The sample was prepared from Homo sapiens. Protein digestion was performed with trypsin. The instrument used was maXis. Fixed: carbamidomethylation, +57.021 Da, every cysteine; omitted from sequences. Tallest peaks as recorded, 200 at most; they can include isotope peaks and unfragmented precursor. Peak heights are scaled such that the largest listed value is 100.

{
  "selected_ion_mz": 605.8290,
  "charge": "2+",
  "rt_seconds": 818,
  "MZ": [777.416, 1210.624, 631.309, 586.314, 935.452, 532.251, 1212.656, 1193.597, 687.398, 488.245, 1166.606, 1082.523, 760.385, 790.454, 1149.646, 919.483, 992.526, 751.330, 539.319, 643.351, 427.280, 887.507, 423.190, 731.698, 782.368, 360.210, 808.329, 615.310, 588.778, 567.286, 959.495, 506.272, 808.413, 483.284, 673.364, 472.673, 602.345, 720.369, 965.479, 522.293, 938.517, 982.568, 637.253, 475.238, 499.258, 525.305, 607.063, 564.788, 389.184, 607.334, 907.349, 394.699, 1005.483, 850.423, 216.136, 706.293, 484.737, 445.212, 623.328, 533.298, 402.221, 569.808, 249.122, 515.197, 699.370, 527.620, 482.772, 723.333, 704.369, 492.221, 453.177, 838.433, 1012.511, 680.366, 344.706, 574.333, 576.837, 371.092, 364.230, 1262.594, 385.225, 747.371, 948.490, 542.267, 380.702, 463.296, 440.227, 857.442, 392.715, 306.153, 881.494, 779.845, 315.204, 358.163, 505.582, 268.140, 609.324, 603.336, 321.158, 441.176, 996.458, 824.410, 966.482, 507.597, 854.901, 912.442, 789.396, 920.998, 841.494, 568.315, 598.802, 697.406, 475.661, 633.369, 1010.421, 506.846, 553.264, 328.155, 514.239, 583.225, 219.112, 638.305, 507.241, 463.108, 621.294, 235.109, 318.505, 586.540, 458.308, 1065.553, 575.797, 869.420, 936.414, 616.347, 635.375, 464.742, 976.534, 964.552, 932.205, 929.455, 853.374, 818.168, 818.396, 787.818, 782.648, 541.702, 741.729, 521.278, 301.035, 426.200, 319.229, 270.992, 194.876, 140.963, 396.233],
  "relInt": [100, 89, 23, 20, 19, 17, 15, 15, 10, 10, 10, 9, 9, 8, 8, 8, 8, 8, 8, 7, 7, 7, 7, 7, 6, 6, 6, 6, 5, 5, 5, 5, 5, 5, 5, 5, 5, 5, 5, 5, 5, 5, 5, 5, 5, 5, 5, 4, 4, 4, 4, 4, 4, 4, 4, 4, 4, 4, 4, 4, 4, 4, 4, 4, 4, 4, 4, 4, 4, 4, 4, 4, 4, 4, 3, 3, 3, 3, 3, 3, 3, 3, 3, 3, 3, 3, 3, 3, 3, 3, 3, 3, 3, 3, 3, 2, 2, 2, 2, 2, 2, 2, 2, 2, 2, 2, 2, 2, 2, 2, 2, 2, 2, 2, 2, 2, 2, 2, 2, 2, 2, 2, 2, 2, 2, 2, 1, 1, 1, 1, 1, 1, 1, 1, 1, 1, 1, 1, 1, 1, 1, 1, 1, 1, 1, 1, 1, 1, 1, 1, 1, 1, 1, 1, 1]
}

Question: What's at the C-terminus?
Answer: It is lysine (K).

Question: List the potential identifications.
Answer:
* FASKPASEFVK [0.99]

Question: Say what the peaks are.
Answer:
777.416 → y7
760.385 → y7-17
992.526 → y9
887.507 → y8-18
965.479 → b9
522.293 → y4
680.366 → y6
380.702 → y7-17^2
609.324 → y5
966.482 → b9 M+1
219.112 → b2
818.396 → b8

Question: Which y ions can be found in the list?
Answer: y4, y5, y6, y7 and y9.

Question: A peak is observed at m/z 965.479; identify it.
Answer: The ion observed at m/z 965.479 is b9. It represents the first 9 residues (FASKPASEF), charge 1+.

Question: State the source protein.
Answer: Integrin alpha-L (ITGAL, P20701), residues 302 to 312.

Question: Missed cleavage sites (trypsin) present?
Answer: No missed sites.